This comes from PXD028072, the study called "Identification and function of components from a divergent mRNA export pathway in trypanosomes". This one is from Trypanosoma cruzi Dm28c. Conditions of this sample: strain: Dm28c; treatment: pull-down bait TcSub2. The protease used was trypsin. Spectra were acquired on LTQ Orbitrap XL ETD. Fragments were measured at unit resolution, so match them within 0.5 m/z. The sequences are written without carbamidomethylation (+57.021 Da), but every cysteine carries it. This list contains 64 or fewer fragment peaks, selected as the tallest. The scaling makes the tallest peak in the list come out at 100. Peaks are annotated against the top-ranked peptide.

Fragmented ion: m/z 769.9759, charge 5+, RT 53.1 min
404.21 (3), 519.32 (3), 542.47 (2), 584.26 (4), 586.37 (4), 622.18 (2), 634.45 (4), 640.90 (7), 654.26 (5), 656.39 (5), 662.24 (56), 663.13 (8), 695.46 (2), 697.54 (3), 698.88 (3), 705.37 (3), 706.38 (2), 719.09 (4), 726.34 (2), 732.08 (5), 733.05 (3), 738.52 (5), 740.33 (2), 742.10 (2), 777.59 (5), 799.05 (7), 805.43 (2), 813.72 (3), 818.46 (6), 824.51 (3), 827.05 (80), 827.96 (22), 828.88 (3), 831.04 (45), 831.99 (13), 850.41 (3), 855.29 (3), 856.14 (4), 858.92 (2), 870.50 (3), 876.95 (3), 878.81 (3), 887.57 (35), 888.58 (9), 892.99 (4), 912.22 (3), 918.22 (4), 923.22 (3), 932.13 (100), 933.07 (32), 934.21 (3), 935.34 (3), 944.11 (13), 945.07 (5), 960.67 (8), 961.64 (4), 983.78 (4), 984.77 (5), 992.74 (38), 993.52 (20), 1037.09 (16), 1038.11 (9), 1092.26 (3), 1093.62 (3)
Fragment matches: y3 +KTR 404.21, y4 +D 519.32, y5 +D 634.45, y7 +TD 850.41, y14(2+) 831.04, y15(2+) +L 887.57, y16(2+) +L 944.11, y17(2+) +P 992.74, y17(3+) 662.24, b15(2+) 827.05, b17(2+) +PL 932.13, b19(2+) +PL 1037.09
Peptide candidates:
1) SWREEGGENNLHSGVPLPLLNAM[Oxidation]VHELTDDDKTR [confident, 99%]
PTMs: oxidation on M23 | Theoretical neutral mass: 3844.8439 Da | Precursor mass error: -0.2 ppm | Bonds covered: 9 of 33 | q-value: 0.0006 | Measured neutral mass: 3844.843 Da | Residues whose order the peaks leave open: S1-V15, P16-L17, N21-L27, T28-D29, K32-R34